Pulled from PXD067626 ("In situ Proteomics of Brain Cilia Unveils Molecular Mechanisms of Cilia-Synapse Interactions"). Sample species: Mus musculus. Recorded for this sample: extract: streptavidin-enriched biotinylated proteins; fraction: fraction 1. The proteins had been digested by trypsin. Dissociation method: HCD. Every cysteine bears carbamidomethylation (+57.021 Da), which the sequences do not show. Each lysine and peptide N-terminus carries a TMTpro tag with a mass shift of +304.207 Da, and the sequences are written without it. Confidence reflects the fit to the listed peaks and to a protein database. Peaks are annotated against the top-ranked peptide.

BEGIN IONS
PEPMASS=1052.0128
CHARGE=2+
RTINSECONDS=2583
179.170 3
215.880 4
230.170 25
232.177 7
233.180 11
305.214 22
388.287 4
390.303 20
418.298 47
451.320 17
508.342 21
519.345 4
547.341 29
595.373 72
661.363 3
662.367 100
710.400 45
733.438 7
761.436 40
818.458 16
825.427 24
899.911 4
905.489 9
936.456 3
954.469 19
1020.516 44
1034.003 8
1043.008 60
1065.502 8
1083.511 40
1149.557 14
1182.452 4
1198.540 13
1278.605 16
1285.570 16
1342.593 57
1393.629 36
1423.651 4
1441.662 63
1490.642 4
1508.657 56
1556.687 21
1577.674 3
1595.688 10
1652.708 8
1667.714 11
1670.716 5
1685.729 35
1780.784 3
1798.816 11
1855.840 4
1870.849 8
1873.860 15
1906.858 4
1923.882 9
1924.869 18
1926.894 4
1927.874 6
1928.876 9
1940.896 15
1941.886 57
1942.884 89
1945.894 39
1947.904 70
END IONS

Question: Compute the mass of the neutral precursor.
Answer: Computed: 2102.011 Da. Method: (m/z − 1.00728) × 2.

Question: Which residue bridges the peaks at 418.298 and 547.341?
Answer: The gap equals 129.043 and corresponds to glutamate (E), which has a residue mass of 129.043.

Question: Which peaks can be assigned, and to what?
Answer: 451.320 y1 +K; 508.342 y2 +G; 595.373 y3 +S; 710.400 y4 +D; 825.427 y5 +D; 954.469 y6 +E; 1083.511 y7 +E; 1198.540 y8 +D; 1285.570 y9 +S; 1342.593 y10 +G; 1441.662 y11 +V; 1556.687 y12 +D; 1685.729 y13 +E; 418.298 b1 +I; 547.341 b2 +E; 662.367 b3 +D; 761.436 b4 +V; 818.458 b5 +G; 905.489 b6 +S; 1020.516 b7 +D; 1149.557 b8 +E; 1278.605 b9 +E; 1393.629 b10 +D; 1508.657 b11 +D; 1595.688 b12 +S; 1652.708 b13 +G; 936.456 y6-H2O; 1065.502 y7-H2O; 1423.651 y11-H2O; 1667.714 y13-H2O; 1490.642 b11-H2O; 1577.674 b12-H2O; 390.303 a1; 519.345 a2; 733.438 a4; 1043.008 p-H2O 2+; 305.214 tag ion

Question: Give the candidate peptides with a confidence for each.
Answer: IEDVGSDEEDDSGK - near certain

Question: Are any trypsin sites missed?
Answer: There are none.

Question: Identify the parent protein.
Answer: Heat shock protein HSP 90-beta (Hsp90ab1, P11499), residues 250 to 263.

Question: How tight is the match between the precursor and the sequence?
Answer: With a calculated m/z of 1052.0147, the error comes to -1.8 ppm.